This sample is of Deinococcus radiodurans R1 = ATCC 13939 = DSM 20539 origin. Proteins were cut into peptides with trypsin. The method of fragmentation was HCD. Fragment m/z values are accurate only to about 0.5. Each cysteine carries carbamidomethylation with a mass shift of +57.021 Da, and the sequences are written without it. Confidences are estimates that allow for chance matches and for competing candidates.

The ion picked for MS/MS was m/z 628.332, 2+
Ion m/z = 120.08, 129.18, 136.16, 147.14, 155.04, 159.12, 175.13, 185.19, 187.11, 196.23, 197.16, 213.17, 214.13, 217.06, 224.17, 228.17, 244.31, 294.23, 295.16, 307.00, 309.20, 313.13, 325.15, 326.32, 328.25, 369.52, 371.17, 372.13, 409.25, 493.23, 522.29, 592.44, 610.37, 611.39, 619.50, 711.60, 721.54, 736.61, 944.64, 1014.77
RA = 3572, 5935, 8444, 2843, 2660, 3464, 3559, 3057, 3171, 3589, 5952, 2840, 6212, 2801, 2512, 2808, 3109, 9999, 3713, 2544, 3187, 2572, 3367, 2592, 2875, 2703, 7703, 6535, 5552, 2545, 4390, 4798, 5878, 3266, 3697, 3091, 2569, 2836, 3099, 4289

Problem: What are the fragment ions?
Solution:
* 120.08 = F immonium
* 129.18 = y1-H2O
* 136.16 = Y immonium
* 147.14 = y1
* 214.13 = a2
* 224.17 = b2-H2O
* 294.23 = y2
* 409.25 = y3
* 522.29 = y4
* 619.50 = prec-H2O^2+
* 736.61 = y6
* 1014.77 = y8

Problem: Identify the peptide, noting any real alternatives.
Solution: QIYDTLIDFK [99%]

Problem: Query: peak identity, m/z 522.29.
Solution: Assignment for m/z 522.29: y4, i.e. the last 4 residues (IDFK), charge 1+.